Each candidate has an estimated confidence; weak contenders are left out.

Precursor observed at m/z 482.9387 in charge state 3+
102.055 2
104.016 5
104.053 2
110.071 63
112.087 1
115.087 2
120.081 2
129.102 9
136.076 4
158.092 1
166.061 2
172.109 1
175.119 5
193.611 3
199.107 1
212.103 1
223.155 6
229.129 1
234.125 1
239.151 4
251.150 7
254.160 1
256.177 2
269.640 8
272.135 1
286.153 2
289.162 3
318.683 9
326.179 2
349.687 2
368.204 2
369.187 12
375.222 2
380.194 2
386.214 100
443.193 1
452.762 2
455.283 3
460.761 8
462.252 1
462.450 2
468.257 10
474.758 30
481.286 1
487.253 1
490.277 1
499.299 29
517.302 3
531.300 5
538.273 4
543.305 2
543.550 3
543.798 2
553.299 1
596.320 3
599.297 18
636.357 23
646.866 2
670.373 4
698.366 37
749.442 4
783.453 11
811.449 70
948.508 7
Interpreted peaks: 175.119 = y(1), 289.162 = y(3), 386.214 = y(4), 193.611 = y(4)^2, 499.299 = y(5), 636.357 = y(6), 318.683 = y(6)^2, 749.442 = y(7), 375.222 = y(7)^2, 490.277 = y(9)^2, 596.320 = y(11)^2, 256.177 = b(2), 468.257 = b(4), 599.297 = b(5), 698.366 = b(6), 349.687 = b(6)^2, 811.449 = b(7), 948.508 = b(8), 474.758 = b(8)^2, 531.300 = b(9)^2, 158.092 = y(1)-NH3, 272.135 = y(3)-NH3, 368.204 = y(4)-H2O, 369.187 = y(4)-NH3, 239.151 = b(2)-NH3, 120.081 = b(2)-NH3^2, 670.373 = a(6), 783.453 = a(7), 212.103 = internal-PGG, 223.155 = internal-IH-CO, 251.150 = internal-IH, 254.160 = internal-RP, 443.193 = internal-PDMV, 104.053 = imm M, 110.071 = imm H, 112.087 = imm R-NH3
Peptide matches:
1. VRPDMVIHLPGGR	almost certain, 99%
Monoisotopic mass: 1445.7925 Da
Explained intensity: 86%
Backbone bonds with an ion: 9 of 12
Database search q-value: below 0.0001
Source protein: DNA recombination protein RmuC (Amuc_0178, B2ULX8)
Location: 204-216
Species: Akkermansia muciniphila
Precursor neutral mass: 1445.794 Da
Order not shown by the fragments: V1-R2, P3-D4

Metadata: Sample source (organism): Akkermansia muciniphila ATCC BAA-835. The sample: strain: MucT (ATCC BAA-835); material: cells; medium: basal medium; treatment: vehicle control; time: 12 h. The digestion used trypsin. MS2 spectra: HCD, acquired on Orbitrap Exploris 480.